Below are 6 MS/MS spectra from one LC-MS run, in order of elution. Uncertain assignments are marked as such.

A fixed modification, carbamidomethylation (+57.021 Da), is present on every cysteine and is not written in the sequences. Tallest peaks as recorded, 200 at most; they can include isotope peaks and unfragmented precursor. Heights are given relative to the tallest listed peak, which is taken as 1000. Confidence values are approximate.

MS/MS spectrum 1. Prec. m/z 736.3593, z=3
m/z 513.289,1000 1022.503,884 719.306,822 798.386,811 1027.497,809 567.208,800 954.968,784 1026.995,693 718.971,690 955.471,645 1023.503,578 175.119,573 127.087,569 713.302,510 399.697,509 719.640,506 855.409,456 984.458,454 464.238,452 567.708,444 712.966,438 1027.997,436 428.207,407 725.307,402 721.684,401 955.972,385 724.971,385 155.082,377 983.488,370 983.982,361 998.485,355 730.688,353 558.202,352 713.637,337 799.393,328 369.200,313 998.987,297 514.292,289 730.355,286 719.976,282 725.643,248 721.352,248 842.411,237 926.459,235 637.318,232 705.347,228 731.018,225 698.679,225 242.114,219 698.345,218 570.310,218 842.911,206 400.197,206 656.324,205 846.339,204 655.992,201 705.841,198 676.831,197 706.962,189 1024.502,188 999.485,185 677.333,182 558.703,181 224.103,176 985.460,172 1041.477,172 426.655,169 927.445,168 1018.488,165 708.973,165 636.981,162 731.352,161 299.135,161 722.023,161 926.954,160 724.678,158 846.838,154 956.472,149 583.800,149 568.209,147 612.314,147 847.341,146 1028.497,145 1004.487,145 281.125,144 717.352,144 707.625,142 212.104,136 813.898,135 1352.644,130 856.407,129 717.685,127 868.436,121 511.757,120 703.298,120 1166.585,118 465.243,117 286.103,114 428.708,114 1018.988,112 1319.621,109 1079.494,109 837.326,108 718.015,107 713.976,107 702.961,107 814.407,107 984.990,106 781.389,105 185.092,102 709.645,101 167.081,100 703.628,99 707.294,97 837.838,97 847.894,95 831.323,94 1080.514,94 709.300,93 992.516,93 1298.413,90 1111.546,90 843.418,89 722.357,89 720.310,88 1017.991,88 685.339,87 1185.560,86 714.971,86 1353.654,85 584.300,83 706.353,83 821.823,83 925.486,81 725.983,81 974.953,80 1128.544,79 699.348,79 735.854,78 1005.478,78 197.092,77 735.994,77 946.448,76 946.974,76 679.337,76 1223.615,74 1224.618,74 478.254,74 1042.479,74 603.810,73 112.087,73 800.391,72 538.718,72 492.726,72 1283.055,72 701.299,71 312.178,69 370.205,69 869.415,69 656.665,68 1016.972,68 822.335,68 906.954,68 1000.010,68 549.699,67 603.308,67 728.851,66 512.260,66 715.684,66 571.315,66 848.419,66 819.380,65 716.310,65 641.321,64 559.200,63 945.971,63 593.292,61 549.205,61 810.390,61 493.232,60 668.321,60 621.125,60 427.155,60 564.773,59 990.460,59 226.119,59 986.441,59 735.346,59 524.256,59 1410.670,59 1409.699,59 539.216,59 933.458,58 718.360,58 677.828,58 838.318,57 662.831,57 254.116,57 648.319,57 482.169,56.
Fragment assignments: 112.09 -> imm. R-NH3, 175.12 -> y1, 212.10 -> b2, 428.21 -> b8^2+, 428.71 -> b8^2+ 13C, 492.73 -> b9^2+, 493.23 -> b9^2+ 13C, 583.80 -> y10^2+, 584.30 -> y10^2+ 13C, 603.31 -> y11-H2O^2+, 603.81 -> y11-NH3^2+, 612.31 -> y11^2+, 668.32 -> y12-NH3^2+, 676.83 -> y12^2+, 677.33 -> y12^2+ 13C, 698.35 -> y5-NH3, 699.35 -> y5-NH3 13C, 730.36 -> parent-H2O^3+, 730.69 -> parent-H2O^3+ 13C, 731.02 -> parent-H2O^3+ 13C2, 731.35 -> parent-H2O^3+ 13C3, 855.41 -> b8, 856.41 -> b8 13C, 984.46 -> b9, 985.46 -> b9 13C, 998.49 -> y18^2+, 998.99 -> y18^2+ 13C, 999.49 -> y18^2+ 13C2, 1016.97 -> b19^2+, 1041.48 -> b10, 1042.48 -> b10 13C, 1166.59 -> y10, 1223.62 -> y11, 1224.62 -> y11 13C, 1352.64 -> y12, 1353.65 -> y12 13C
Candidate: NPPSTKETEGPPGAEKPWER - 80% / NPSPTKETEGPPGAEKPWER - 10%
These differ by one swap of neighbours.

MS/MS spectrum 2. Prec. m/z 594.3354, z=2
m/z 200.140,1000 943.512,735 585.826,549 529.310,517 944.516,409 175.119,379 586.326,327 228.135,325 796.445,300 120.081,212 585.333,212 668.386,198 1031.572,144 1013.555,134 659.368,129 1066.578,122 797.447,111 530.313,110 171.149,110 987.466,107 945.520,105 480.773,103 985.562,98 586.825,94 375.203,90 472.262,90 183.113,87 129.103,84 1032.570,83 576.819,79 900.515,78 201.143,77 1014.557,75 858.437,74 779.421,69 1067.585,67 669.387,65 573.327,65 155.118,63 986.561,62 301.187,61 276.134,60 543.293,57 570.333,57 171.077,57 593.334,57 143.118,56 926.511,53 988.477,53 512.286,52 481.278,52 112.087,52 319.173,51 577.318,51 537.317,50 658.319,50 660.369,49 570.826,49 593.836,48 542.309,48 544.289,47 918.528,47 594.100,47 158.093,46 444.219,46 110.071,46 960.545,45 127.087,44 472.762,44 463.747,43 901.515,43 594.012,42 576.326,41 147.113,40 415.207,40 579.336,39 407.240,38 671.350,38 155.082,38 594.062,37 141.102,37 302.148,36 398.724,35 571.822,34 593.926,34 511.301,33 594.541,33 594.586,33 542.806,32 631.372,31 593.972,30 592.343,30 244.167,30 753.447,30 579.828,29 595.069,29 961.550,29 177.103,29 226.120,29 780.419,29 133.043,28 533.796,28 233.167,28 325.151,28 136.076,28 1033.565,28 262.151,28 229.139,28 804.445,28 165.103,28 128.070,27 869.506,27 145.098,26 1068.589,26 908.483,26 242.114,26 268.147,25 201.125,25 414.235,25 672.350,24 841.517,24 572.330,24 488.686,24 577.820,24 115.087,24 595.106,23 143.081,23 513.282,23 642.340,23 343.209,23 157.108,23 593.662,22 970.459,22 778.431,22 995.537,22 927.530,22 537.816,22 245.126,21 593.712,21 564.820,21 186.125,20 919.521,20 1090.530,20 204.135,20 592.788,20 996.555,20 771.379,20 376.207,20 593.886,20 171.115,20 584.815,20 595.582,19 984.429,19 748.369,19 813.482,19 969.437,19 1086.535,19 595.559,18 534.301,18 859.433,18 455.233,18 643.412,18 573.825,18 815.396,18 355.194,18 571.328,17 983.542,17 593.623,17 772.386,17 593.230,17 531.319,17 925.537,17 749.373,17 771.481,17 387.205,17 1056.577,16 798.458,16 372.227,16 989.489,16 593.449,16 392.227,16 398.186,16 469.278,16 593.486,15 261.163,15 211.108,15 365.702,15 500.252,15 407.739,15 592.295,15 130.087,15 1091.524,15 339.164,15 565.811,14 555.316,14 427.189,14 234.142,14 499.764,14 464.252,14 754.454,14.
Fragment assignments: 112.09 -> imm. R-NH3, 120.08 -> imm. F, 143.12 -> int. LG-CO, 157.11 -> y1-H2O, 158.09 -> y1-NH3, 171.12 -> int. LG, 175.12 -> y1, 200.14 -> a2, 201.14 -> a2 13C, 211.11 -> b2-NH3, 228.14 -> b2, 229.14 -> b2 13C, 245.13 -> y2-NH3, 262.15 -> y2, 276.13 -> int. FQ, 302.15 -> y3-NH3, 319.17 -> y3, 343.21 -> y6^2+, 375.20 -> b3, 376.21 -> b3 13C, 398.72 -> y7-NH3^2+, 407.24 -> y7^2+, 407.74 -> y7^2+ 13C, 472.26 -> y8-NH3^2+, 472.76 -> y8-NH3^2+ 13C, 480.77 -> y8^2+, 481.28 -> y8^2+ 13C, 511.30 -> y5-H2O, 512.29 -> y5-NH3, 529.31 -> y5, 530.31 -> y5 13C, 531.32 -> y5 13C2, 537.32 -> y9^2+, 537.82 -> y9^2+ 13C, 585.33 -> parent-H2O^2+, 585.83 -> parent-NH3^2+, 586.33 -> parent-NH3^2+ 13C, 586.83 -> parent-NH3^2+ 13C2, 631.37 -> a5, 642.34 -> b5-NH3, 659.37 -> b5, 660.37 -> b5 13C, 668.39 -> y6-NH3, 669.39 -> y6-NH3 13C, 796.45 -> y7-NH3, 797.45 -> y7-NH3 13C, 869.51 -> b7, 943.51 -> y8-NH3, 944.52 -> y8-NH3 13C, 945.52 -> y8-NH3 13C2, 960.55 -> y8, 961.55 -> y8 13C, 985.56 -> a9, 986.56 -> a9 13C, 995.54 -> b9-H2O, 1013.56 -> b9, 1014.56 -> b9 13C
Candidate: NIFQRPLGSR - 99%
Precursor mass error: -0.7 ppm
Matched intensity: 62%

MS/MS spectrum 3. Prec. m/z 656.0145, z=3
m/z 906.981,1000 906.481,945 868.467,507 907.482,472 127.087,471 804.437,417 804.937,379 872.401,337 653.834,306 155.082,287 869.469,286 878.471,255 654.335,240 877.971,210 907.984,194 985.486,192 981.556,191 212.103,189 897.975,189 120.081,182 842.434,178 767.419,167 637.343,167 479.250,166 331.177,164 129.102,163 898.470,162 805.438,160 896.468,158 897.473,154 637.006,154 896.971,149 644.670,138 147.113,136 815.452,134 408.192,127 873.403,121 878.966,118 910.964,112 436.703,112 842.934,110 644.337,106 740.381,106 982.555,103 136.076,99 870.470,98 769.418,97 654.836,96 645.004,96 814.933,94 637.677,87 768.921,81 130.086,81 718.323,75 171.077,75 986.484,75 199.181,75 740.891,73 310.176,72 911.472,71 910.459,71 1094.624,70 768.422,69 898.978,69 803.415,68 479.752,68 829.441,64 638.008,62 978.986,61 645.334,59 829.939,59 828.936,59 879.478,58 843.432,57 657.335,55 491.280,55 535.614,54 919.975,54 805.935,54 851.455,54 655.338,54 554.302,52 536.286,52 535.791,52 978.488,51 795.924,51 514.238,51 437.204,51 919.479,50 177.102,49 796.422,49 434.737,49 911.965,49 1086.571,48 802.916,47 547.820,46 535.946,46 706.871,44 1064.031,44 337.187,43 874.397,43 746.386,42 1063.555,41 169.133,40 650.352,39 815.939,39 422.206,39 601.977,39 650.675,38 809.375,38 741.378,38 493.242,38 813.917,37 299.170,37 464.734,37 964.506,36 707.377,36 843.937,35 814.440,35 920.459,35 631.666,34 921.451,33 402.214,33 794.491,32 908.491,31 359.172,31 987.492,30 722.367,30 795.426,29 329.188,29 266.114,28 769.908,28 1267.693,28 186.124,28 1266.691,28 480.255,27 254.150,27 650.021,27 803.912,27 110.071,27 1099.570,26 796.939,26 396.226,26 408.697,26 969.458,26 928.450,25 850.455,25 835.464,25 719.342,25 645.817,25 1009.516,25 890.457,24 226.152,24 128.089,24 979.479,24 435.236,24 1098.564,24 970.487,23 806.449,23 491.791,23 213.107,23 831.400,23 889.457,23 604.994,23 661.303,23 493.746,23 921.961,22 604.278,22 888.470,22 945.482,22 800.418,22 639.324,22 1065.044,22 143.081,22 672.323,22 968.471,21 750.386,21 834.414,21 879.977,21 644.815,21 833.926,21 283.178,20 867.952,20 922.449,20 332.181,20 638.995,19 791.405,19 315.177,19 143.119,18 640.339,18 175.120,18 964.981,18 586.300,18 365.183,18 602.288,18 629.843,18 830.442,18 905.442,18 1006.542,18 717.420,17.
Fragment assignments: 120.08 -> imm. F, 127.09 -> a2, 128.09 -> a2 13C, 129.10 -> y1-H2O, 130.09 -> y1-NH3, 136.08 -> imm. Y, 147.11 -> y1, 155.08 -> b2, 212.10 -> b3, 213.11 -> b3 13C, 310.18 -> y2, 315.18 -> int. TGR, 331.18 -> a4, 332.18 -> a4 13C, 359.17 -> b4, 408.19 -> int. PFY, 434.74 -> y7^2+, 435.24 -> y7^2+ 13C, 436.70 -> b9^2+, 437.20 -> b9^2+ 13C, 491.28 -> y8^2+, 493.24 -> b10^2+, 493.75 -> b10^2+ 13C, 536.29 -> y4-H2O, 547.82 -> y9^2+, 554.30 -> y4, 637.01 -> y17^3+, 637.34 -> y17^3+ 13C, 637.68 -> y17^3+ 13C2, 638.01 -> y17^3+ 13C3, 706.87 -> b14^2+, 707.38 -> b14^2+ 13C, 746.39 -> b15-H2O^2+, 750.39 -> y6-NH3, 767.42 -> y6, 768.42 -> y6 13C, 768.92 -> y13^2+, 769.42 -> y13^2+ 13C, 795.43 -> y14-H2O^2+, 795.92 -> y14-NH3^2+, 796.42 -> y14-NH3^2+ 13C, 804.44 -> y14^2+, 804.94 -> y14^2+ 13C, 805.44 -> y14^2+ 13C2, 805.94 -> y14^2+ 13C3, 828.94 -> b16^2+, 829.44 -> b16^2+ 13C, 829.94 -> b16^2+ 13C2, 830.44 -> b16^2+ 13C3, 850.46 -> y7-H2O, 868.47 -> y7, 869.47 -> y7 13C, 870.47 -> y7 13C2, 872.40 -> b9, 873.40 -> b9 13C, 877.97 -> y15^2+, 878.47 -> y15^2+ 13C, 878.97 -> y15^2+ 13C2, 897.98 -> y16-NH3^2+, 898.47 -> y16-NH3^2+ 13C, 898.98 -> y16-NH3^2+ 13C2, 906.48 -> y16^2+, 906.98 -> y16^2+ 13C, 907.48 -> y16^2+ 13C2, 907.98 -> y16^2+ 13C3, 910.46 -> b17^2+, 910.96 -> b17^2+ 13C, 911.47 -> b17^2+ 13C2, 968.47 -> b10-NH3, 981.56 -> y8, 982.56 -> y8 13C, 985.49 -> b10, 986.48 -> b10 13C, 987.49 -> b10 13C2, 1094.62 -> y9, 1098.56 -> b11, 1099.57 -> b11 13C, 1266.69 -> y11, 1267.69 -> y11 13C
Candidate: GPGFANRGDILTGRPFYK - 99%
Precursor mass error: -0.2 ppm
Matched intensity: 65%

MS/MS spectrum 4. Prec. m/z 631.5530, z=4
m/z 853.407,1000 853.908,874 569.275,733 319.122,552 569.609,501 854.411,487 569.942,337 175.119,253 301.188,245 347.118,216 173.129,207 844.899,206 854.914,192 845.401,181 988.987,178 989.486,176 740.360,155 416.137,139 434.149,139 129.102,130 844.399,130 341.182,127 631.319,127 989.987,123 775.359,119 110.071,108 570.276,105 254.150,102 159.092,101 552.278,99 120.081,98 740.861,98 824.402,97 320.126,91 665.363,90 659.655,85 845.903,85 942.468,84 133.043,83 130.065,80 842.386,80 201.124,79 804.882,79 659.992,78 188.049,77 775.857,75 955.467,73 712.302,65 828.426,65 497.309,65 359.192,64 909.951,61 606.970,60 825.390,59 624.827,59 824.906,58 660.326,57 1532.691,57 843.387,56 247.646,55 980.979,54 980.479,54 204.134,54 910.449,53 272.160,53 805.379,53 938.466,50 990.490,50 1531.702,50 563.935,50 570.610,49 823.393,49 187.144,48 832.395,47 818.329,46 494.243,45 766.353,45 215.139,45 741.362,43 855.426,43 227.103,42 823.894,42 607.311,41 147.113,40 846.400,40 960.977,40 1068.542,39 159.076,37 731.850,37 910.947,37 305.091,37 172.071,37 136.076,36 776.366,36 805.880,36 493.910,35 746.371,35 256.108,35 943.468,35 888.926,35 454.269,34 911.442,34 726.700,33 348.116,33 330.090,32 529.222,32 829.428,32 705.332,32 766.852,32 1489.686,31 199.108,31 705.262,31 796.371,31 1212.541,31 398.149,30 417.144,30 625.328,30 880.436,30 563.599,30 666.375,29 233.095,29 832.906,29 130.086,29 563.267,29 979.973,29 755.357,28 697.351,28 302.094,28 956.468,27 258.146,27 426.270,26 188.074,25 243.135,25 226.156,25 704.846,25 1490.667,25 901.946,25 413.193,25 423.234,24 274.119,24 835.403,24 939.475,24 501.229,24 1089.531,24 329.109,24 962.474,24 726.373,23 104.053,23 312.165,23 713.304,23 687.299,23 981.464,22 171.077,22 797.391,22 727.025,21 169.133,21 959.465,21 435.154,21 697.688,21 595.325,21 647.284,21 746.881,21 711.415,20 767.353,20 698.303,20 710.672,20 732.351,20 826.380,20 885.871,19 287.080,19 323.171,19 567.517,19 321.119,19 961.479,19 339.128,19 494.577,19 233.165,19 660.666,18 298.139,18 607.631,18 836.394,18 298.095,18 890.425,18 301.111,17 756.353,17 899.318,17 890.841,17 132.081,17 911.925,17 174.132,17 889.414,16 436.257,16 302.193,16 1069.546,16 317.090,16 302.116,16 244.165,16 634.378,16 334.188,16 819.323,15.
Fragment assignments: 133.04 -> a1, 136.08 -> imm. Y, 159.08 -> int. GT, 159.09 -> imm. W, 173.13 -> int. SI-CO, 174.13 -> int. SI-CO 13C, 175.12 -> y1, 187.14 -> int. TI-CO, 199.11 -> int. PE-CO, 201.12 -> int. SI, 215.14 -> int. TI, 227.10 -> int. PE, 247.65 -> y3^2+, 254.15 -> int. IGT-H2O, 256.11 -> int. WS-H2O, 258.15 -> int. SIG, 272.16 -> int. IGT, 274.12 -> int. WS, 298.14 -> int. PEA, 312.17 -> y4^2+, 319.12 -> a2, 320.13 -> a2 13C, 329.11 -> b2-H2O, 347.12 -> b2, 359.19 -> int. SIGT, 416.14 -> b3-H2O, 417.14 -> b3-H2O 13C, 434.15 -> b3, 435.15 -> b3 13C, 493.91 -> y12^3+, 494.24 -> y12^3+ 13C, 494.58 -> y12^3+ 13C2, 529.22 -> b4-H2O, 569.28 -> y14^3+, 569.61 -> y14^3+ 13C, 569.94 -> y14^3+ 13C2, 570.28 -> y14^3+ 13C3, 606.97 -> y15^3+, 624.83 -> y10^2+, 625.33 -> y10^2+ 13C, 659.66 -> y17^3+, 659.99 -> y17^3+ 13C, 660.33 -> y17^3+ 13C2, 660.67 -> y17^3+ 13C3, 687.30 -> b6-H2O, 697.35 -> y18^3+, 697.69 -> y18^3+ 13C, 704.85 -> y11^2+, 731.85 -> y12-NH3^2+, 732.35 -> y12-NH3^2+ 13C, 740.36 -> y12^2+, 740.86 -> y12^2+ 13C, 741.36 -> y12^2+ 13C2, 796.37 -> y13-NH3^2+, 804.88 -> y13^2+, 805.38 -> y13^2+ 13C, 805.88 -> y13^2+ 13C2, 844.40 -> y14-H2O^2+, 844.90 -> y14-NH3^2+, 845.40 -> y14-NH3^2+ 13C, 845.90 -> y14-NH3^2+ 13C2, 846.40 -> y14-NH3^2+ 13C3, 853.41 -> y14^2+, 853.91 -> y14^2+ 13C, 854.41 -> y14^2+ 13C2, 854.91 -> y14^2+ 13C3, 909.95 -> y15^2+, 910.45 -> y15^2+ 13C, 910.95 -> y15^2+ 13C2, 911.44 -> y15^2+ 13C3, 979.97 -> y17-H2O^2+, 980.48 -> y17-NH3^2+, 980.98 -> y17-NH3^2+ 13C, 988.99 -> y17^2+, 989.49 -> y17^2+ 13C, 989.99 -> y17^2+ 13C2, 990.49 -> y17^2+ 13C3
Candidate: CWSIGTIPEACPVRGSEEYRR - 99%
Precursor mass error: +1.4 ppm
Matched intensity: 66%
Probably mixed in: MEHCFLKWDEDECIHPVPGK/4 at m/z 632.53, with 147.11 -> y1, 204.13 -> y2, 301.19 -> y3, 398.15 -> b3, 497.31 -> y5, 818.33 -> b6

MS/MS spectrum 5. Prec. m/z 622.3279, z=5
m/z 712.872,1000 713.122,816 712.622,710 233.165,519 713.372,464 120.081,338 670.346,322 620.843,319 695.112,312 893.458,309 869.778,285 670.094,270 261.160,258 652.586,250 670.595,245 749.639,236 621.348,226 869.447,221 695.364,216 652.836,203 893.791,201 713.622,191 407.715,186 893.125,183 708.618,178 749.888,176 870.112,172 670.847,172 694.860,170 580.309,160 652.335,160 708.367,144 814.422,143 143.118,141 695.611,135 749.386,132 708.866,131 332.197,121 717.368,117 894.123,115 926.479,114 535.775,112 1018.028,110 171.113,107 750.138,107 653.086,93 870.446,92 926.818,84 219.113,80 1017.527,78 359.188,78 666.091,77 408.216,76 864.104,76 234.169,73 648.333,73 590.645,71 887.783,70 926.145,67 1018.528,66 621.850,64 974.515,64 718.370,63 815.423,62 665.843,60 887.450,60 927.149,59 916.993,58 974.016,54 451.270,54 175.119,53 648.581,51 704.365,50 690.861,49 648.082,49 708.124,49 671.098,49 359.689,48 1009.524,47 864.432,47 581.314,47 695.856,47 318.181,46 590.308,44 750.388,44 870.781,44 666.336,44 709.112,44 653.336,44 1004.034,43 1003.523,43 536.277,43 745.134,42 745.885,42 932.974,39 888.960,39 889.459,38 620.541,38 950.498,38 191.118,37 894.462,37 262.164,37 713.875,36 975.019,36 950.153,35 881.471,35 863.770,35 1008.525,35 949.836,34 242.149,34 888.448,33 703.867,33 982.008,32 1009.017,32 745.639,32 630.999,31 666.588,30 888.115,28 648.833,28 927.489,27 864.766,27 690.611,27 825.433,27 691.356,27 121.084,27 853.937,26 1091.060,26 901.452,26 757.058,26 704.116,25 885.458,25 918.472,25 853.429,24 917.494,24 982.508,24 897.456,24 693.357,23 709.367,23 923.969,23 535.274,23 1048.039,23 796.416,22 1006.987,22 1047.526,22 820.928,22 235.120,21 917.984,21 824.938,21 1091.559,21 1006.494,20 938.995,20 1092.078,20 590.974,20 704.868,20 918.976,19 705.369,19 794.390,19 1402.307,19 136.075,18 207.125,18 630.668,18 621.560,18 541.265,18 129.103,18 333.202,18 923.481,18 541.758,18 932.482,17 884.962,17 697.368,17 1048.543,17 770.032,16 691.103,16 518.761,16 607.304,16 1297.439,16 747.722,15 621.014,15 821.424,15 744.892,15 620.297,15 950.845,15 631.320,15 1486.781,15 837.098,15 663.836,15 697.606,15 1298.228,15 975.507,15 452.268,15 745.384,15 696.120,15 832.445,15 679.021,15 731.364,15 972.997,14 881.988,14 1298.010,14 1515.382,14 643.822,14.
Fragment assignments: 120.08 -> imm. F, 121.08 -> imm. F 13C, 136.08 -> imm. Y, 175.12 -> y1, 233.17 -> a2, 234.17 -> a2 13C, 242.15 -> int. AVA, 261.16 -> b2, 262.16 -> b2 13C, 318.18 -> int. FAV, 332.20 -> b3, 333.20 -> b3 13C, 359.19 -> y5^2+, 359.69 -> y5^2+ 13C, 407.72 -> y6^2+, 408.22 -> y6^2+ 13C, 451.27 -> y3, 580.31 -> y4, 581.31 -> y4 13C, 590.31 -> y15^3+, 590.65 -> y15^3+ 13C, 590.97 -> y15^3+ 13C2, 717.37 -> y5, 718.37 -> y5 13C, 796.42 -> y6-H2O, 814.42 -> y6, 815.42 -> y6 13C, 820.93 -> y14^2+, 821.42 -> y14^2+ 13C, 837.10 -> y21^3+, 869.45 -> y22^3+, 869.78 -> y22^3+ 13C, 870.11 -> y22^3+ 13C2, 870.45 -> y22^3+ 13C3, 884.96 -> y15^2+, 885.46 -> y15^2+ 13C, 893.13 -> y23^3+, 893.46 -> y23^3+ 13C, 893.79 -> y23^3+ 13C2, 894.12 -> y23^3+ 13C3, 901.45 -> y7, 926.15 -> y24^3+, 926.48 -> y24^3+ 13C, 926.82 -> y24^3+ 13C2, 927.15 -> y24^3+ 13C3, 1006.49 -> y17^2+, 1006.99 -> y17^2+ 13C
Candidate: LFAVAPNRNLNEQGLRDIANSPHELYR - 99%
Precursor mass error: -0.9 ppm
Matched intensity: 29%

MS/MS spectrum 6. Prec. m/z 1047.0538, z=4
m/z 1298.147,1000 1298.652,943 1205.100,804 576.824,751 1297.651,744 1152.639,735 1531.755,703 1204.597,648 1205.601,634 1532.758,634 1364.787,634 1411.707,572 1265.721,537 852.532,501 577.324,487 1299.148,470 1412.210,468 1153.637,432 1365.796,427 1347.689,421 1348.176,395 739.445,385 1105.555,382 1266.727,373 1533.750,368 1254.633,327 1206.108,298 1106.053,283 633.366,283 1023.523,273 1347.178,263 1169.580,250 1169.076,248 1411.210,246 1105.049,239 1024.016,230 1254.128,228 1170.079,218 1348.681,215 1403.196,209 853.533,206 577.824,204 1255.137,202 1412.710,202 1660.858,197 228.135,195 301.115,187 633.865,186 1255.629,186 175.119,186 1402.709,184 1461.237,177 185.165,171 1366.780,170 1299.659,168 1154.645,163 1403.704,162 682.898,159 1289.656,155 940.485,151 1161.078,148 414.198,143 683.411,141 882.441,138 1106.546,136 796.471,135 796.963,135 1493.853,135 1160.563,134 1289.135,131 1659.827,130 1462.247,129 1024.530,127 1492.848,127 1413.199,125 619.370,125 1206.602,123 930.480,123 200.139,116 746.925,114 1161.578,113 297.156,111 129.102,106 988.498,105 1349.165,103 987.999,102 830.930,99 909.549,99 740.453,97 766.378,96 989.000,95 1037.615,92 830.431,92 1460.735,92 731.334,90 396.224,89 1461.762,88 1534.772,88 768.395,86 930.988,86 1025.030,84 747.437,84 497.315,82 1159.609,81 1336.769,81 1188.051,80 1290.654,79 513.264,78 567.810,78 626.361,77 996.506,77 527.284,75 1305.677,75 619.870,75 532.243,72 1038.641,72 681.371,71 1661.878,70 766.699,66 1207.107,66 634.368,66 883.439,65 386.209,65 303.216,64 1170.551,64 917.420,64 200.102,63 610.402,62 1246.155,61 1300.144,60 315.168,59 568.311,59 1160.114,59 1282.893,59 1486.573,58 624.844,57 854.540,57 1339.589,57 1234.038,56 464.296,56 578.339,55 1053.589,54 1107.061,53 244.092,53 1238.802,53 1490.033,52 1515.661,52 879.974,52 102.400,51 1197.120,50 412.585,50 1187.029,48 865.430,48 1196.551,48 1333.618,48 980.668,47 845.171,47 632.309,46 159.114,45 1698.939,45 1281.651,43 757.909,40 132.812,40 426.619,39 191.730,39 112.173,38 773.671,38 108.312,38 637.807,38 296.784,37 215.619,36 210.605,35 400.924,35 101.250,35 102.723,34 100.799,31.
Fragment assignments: 175.12 -> y1, 185.17 -> a2, 200.10 -> int. AQ, 200.14 -> int. VQ-CO, 228.14 -> int. VQ, 244.09 -> int. QD, 297.16 -> int. QVS-H2O, 301.12 -> int. GQD, 303.22 -> y2, 315.17 -> int. QVS, 414.20 -> int. IGQD, 497.32 -> b4, 567.81 -> b10-H2O^2+, 568.31 -> b10-H2O^2+ 13C, 576.82 -> b10^2+, 577.32 -> b10^2+ 13C, 577.82 -> b10^2+ 13C2, 610.40 -> b5, 624.84 -> b11-NH3^2+, 633.37 -> b11^2+, 633.87 -> b11^2+ 13C, 634.37 -> b11^2+ 13C2, 681.37 -> y5, 682.90 -> b12^2+, 739.45 -> b6, 740.45 -> b6 13C, 746.93 -> b13^2+, 766.38 -> y12^2+, 768.40 -> y6, 796.47 -> b14^2+, 830.43 -> y13^2+, 830.93 -> y13^2+ 13C, 852.53 -> b7, 853.53 -> b7 13C, 854.54 -> b7 13C2, 865.43 -> y22^3+, 879.97 -> y14^2+, 882.44 -> y7, 883.44 -> y7 13C, 909.55 -> b8, 930.48 -> y15^2+, 930.99 -> y15^2+ 13C, 988.00 -> y16^2+, 988.50 -> y16^2+ 13C, 989.00 -> y16^2+ 13C2, 1023.52 -> y17^2+, 1037.62 -> b9, 1105.05 -> y18^2+, 1105.56 -> y18^2+ 13C, 1106.05 -> y18^2+ 13C2, 1106.55 -> y18^2+ 13C3, 1152.64 -> b10, 1153.64 -> b10 13C, 1154.65 -> b10 13C2, 1160.56 -> y19-NH3^2+, 1169.08 -> y19^2+, 1169.58 -> y19^2+ 13C, 1170.08 -> y19^2+ 13C2, 1204.60 -> y20^2+, 1205.10 -> y20^2+ 13C, 1205.60 -> y20^2+ 13C2, 1206.11 -> y20^2+ 13C3, 1254.13 -> y21^2+, 1254.63 -> y21^2+ 13C, 1255.14 -> y21^2+ 13C2, 1255.63 -> y21^2+ 13C3, 1265.72 -> b11, 1266.73 -> b11 13C, 1289.14 -> y22-NH3^2+, 1297.65 -> y22^2+, 1298.15 -> y22^2+ 13C, 1298.65 -> y22^2+ 13C2, 1299.15 -> y22^2+ 13C3, 1305.68 -> y10, 1347.18 -> y23^2+, 1347.69 -> y23^2+ 13C, 1364.79 -> b12, 1365.80 -> b12 13C, 1402.71 -> y24-NH3^2+, 1411.21 -> y24^2+, 1411.71 -> y24^2+ 13C, 1412.21 -> y24^2+ 13C2, 1412.71 -> y24^2+ 13C3, 1460.74 -> y25^2+, 1461.24 -> y25^2+ 13C, 1492.85 -> b13, 1493.85 -> b13 13C, 1531.76 -> y12, 1532.76 -> y12 13C, 1533.75 -> y12 13C2, 1659.83 -> y13
Candidate: VIQRLEIGQDLVQVSVAQYADTVKPEFYLNSYTNKR - 99%
Precursor mass error: -1.1 ppm
Matched intensity: 77%

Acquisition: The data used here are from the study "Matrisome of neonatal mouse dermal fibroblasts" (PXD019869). Sample species: Mus musculus. Sample details: material: extracellular matrix deposited by neonatal dermal fibroblasts; genotype: Spag17 heterozygous; extract: decellularized matrix, urea solubilized, deglycosylated, Lys-C/trypsin digest. Peptides were generated by digestion with trypsin. The mass spectrometer was LTQ Orbitrap Velos.